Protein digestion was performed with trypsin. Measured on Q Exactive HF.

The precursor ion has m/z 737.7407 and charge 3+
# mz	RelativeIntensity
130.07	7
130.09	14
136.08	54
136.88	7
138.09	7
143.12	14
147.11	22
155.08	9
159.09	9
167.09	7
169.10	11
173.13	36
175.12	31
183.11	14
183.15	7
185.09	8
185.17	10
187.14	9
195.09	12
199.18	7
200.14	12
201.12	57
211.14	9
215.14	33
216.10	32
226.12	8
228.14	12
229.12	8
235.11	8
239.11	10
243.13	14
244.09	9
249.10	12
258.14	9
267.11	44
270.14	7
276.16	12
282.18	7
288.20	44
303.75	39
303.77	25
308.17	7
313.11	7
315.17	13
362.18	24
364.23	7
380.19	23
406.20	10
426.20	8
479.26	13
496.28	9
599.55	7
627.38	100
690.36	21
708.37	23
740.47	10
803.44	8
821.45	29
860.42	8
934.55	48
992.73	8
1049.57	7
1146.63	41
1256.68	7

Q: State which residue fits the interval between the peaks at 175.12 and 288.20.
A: Difference 113.08, in line with leucine or isoleucine (L/I) (residue mass 113.08).

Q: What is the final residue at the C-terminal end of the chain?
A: Arginine (R)

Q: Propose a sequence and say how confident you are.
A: HEIVQTLLMPDGHIPLEIR 99%

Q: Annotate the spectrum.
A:
| m/z | ion |
|---|---|
| 167.09 | int. GH-CO |
| 175.12 | y(1) |
| 183.15 | int. IP-CO |
| 187.14 | int. TL-CO |
| 195.09 | int. GH |
| 200.14 | int. VQ-CO |
| 211.14 | int. IP |
| 215.14 | int. TL |
| 228.14 | int. VQ |
| 239.11 | a(2) |
| 243.13 | int. EI |
| 249.10 | b(2)-H2O |
| 267.11 | b(2) |
| 288.20 | y(2) |
| 308.17 | int. GHI |
| 362.18 | b(3)-H2O |
| 380.19 | b(3) |
| 479.26 | b(4) |
| 627.38 | y(5) |
| 690.36 | b(6)-H2O |
| 708.37 | b(6) |
| 740.47 | y(6) |
| 803.44 | b(7)-H2O |
| 821.45 | b(7) |
| 934.55 | b(8) |
| 1049.57 | y(9) |
| 1146.63 | y(10) |